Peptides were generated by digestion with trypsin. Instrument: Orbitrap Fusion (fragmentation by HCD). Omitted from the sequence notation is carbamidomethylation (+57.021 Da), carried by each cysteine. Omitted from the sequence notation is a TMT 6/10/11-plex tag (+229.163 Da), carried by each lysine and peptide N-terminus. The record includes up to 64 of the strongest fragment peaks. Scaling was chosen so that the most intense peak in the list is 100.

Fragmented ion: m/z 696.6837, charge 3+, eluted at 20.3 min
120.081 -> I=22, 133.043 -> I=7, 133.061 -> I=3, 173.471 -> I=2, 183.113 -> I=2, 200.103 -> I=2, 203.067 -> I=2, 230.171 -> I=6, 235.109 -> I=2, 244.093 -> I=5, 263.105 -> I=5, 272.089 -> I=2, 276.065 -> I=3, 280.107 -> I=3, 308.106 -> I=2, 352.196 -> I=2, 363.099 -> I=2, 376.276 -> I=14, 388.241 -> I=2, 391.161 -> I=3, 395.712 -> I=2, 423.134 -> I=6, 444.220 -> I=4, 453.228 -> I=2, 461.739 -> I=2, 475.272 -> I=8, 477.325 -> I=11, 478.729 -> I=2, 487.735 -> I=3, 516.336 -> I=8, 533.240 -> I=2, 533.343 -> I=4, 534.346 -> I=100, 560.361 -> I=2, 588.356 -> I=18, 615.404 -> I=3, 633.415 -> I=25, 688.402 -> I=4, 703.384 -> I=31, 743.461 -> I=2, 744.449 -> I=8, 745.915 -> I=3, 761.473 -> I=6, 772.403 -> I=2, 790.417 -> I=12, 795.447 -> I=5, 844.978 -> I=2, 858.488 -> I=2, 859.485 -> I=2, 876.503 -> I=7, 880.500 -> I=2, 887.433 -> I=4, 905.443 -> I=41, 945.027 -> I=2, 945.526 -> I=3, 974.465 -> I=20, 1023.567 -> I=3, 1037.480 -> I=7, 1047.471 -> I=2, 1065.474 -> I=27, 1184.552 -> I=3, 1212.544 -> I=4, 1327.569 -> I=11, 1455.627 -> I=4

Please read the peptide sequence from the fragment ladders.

The precursor's neutral mass is 2087.029 Da, given m/z 696.6837 and charge 3+.

Start at 19.018 (water plus a proton) and follow the y series from the C-terminus:
y1 376.276: +357.258 = K(+229.16)
y2 477.325: +101.049 = T
y3 534.346: +57.021 = G
y4 633.415: +99.069 = V
y5 761.473: +128.058 = Q
y6 876.503: +115.030 = D
y7 1023.567: +147.064 = F
Delta (MH+ - last y): 1064.47 = a gap (residues unknown)

b series read N-terminus first; origin at a proton (1.007):
b2 388.241: +387.234 = a gap that may be A + S, or G + T, after taking off the terminal +229.16 (this step gives no order)
b3 475.272: +87.031 = S
b4 588.356: +113.084 = L/I
b5 703.384: +115.028 = D
b6 790.417: +87.033 = S
b7 905.443: +115.026 = D
b8 1065.474: +160.031 = C(+57.02)
b9 1212.544: +147.070 = F
b10 1327.569: +115.025 = D
b11 1455.627: +128.058 = Q

These steps get as far as <gap 387.234>SLDSDCFDQVGTK, leaving the gaps open. I and L are not distinguished.

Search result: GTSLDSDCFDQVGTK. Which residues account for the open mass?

Gap 387.234 -> [TMT6plex]-GT (387.232)
Total: 2087.025 Da calculated, 2087.029 Da from the precursor.

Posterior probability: 99%
Assignments: [(120.081, "immonium F"), (133.043, "immonium C(cam)"), (203.067, "int. DS"), (230.171, "whole tag"), (235.109, "int. FD-CO"), (244.093, "int. DQ"), (263.105, "int. FD"), (276.065, "int. DC"), (308.106, "int. CF"), (363.099, "int. SDC"), (376.276, "y1"), (388.241, "b2"), (391.161, "int. FDQ"), (423.134, "int. DCF"), (475.272, "b3"), (477.325, "y2"), (516.336, "y3-H2O"), (534.346, "y3"), (560.361, "a4"), (588.356, "b4"), (615.404, "y4-H2O"), (633.415, "y4"), (703.384, "b5"), (743.461, "y5-H2O"), (744.449, "y5-NH3"), (761.473, "y5"), (772.403, "b6-H2O"), (790.417, "b6"), (858.488, "y6-H2O"), (859.485, "y6-H2O iso1"), (876.503, "y6"), (887.433, "b7-H2O"), (905.443, "b7"), (1023.567, "y7"), (1037.480, "a8"), (1047.471, "b8-H2O"), (1065.474, "b8"), (1184.552, "a9"), (1212.544, "b9"), (1327.569, "b10"), (1455.627, "b11")]